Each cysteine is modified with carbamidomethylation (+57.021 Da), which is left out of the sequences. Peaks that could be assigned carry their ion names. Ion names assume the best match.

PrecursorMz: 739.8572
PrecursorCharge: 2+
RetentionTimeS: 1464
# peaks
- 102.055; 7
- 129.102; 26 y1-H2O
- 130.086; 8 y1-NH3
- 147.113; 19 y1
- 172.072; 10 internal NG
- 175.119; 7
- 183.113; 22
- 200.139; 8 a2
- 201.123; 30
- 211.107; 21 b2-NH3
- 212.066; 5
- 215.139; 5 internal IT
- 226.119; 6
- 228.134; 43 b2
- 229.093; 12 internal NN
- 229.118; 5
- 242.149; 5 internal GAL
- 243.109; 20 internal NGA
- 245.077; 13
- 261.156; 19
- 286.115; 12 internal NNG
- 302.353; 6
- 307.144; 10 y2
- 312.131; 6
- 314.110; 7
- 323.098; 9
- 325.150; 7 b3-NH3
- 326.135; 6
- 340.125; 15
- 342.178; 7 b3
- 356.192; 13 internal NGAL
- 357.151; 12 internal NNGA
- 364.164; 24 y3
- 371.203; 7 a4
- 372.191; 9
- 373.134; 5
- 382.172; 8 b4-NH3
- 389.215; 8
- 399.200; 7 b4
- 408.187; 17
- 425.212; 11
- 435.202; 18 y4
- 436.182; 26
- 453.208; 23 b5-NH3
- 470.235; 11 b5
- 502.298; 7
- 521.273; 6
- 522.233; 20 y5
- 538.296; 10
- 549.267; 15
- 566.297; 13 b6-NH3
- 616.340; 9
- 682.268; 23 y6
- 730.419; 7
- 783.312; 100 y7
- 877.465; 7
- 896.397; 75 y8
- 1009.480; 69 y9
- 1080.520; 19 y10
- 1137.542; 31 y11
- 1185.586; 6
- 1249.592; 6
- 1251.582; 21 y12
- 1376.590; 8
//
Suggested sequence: LNNGALITCSAGCK - 99%
PTMs: only the fixed ones
Observed mass: 1477.700 Da
Order not fixed by the main ion series: L1-N2

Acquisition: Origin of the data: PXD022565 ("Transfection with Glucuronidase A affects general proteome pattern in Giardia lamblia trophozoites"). The specimen is from Giardia duodenalis assemblage B. The study tests how stable transfection with a plasmid expressing a foreign gene (E. coli glucuronidase A, GusA, with a puromycin resistance marker) changes the whole proteome of Giardia lamblia WBC6 trophozoites. Untransfected and GusA-transfected trophozoites were compared by label-free shotgun proteomics with three biological replicates each and three repeat injections. The sample: strain: WBC6; material: trophozoites; genotype: wild type (untransfected); medium: modified TYI-S-33. Peptides were produced with trypsin as the protease. The peptide ions were fragmented by HCD; the mass spectrometer was Q Exactive HF.